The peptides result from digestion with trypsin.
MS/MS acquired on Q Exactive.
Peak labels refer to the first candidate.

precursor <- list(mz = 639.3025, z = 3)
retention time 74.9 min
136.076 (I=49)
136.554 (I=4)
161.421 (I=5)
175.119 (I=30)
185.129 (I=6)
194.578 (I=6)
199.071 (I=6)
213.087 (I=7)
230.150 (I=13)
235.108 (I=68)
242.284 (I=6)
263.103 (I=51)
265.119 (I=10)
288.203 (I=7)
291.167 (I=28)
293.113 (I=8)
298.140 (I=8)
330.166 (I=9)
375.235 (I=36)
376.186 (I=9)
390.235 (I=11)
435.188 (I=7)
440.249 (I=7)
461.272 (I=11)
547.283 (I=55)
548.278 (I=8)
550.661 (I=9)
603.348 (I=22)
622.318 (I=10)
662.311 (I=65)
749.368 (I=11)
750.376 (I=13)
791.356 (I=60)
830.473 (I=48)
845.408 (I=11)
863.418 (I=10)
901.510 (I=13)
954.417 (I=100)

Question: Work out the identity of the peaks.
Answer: 175.119: y1 +R; 288.203: y2 +I; 375.235: y3 +S; 547.283: y5 +GD; 662.311: y6 +D; 791.356: y7 +E; 954.417: y8 +Y; 435.188: b4; 548.278: b5 +I; 863.418: b8 +VDT; 845.408: b8-H2O; 265.119: int(YE-CO); 293.113: int(YE); 330.166: int(SEI); 136.076: Y immonium

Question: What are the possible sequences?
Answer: FASEIVDTVYEDGDSIR (confidence 98%)

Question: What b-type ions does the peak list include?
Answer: b4, b5 and b8.

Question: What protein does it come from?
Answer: Collagen alpha-3(VI) chain (Col6a3, E9PWQ3), residues 1658 to 1674.

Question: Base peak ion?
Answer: m/z 954.417 corresponds to y8, i.e. the last 8 residues (YEDGDSIR), charge 1+.

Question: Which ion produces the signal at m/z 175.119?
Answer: At m/z 175.119 the ion is y1, which denotes the last residue (R), charge 1+.